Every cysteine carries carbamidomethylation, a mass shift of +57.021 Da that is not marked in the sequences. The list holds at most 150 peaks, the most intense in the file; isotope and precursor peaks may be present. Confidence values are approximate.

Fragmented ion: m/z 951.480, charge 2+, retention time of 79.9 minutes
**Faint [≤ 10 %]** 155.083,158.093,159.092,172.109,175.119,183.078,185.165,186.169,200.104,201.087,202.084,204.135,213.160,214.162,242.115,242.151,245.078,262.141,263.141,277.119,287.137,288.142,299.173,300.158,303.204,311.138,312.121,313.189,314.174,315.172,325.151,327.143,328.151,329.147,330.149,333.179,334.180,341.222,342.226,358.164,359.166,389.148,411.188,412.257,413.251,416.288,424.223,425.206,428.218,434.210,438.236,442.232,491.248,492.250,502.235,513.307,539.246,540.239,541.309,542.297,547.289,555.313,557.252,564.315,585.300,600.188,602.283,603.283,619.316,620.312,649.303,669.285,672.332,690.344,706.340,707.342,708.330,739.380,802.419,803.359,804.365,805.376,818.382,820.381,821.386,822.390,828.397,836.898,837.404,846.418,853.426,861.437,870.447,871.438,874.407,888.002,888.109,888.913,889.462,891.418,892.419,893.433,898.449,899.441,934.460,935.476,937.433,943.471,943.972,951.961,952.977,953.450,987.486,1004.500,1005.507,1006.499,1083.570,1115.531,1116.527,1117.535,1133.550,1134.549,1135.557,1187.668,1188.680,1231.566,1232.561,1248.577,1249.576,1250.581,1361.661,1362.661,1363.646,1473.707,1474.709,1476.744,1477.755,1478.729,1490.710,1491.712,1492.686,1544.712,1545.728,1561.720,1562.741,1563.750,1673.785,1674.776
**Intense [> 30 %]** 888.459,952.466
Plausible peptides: {"VLQAELDELANSQGTADK": "confident, 99%"}
PTMs: none | Formula: C79H132N22O32 | Share of listed intensity explained: 15% | Bonds covered: 13 of 17 | Observed mass: 1900.945 Da
Interpreted peaks: 262.141: y(2), 333.179: y(3), 491.248: y(5), 706.340: y(7), 820.381: y(8), 891.418: y(9), 1004.500: y(10), 1133.550: y(11), 1248.577: y(12), 1361.661: y(13), 1490.710: y(14), 213.160: b(2), 341.222: b(3), 412.257: b(4), 898.449: b(8), 315.172: y(3)-18, 602.283: y(6)-17, 803.359: y(8)-17, 987.486: y(10)-17, 1115.531: y(11)-18, 1116.527: y(11)-17, 672.332: y(13)-18^2, 1544.712: y(15)-17, 836.898: y(16)-17^2, 185.165: a(2), 186.169: a(2) isotope, 214.162: b(2) isotope, 334.180: y(3) isotope, 342.226: b(3) isotope, 492.250: y(5) isotope, 603.283: y(6)-17 isotope, 707.342: y(7) isotope, 804.365: y(8)-17 isotope, 821.386: y(8) isotope, 822.390: y(8) 2nd isotope, 837.404: y(16)-17^2 isotope, 892.419: y(9) isotope, 1005.507: y(10) isotope, 1117.535: y(11)-17 isotope, 1545.728: y(15)-17 isotope

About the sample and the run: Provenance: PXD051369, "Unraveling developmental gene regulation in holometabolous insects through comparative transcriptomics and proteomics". Biological source: Bombyx mori. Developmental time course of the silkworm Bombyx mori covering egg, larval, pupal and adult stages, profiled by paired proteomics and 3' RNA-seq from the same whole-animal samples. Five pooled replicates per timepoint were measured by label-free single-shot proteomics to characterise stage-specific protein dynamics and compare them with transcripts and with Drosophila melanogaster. Recorded for this sample: material: whole animal; time: pupa, day 3 post-pupation; stage: pupa. Enzymatic digestion was performed using trypsin. Recorded with HCD fragmentation (instrument: Orbitrap Exploris 480).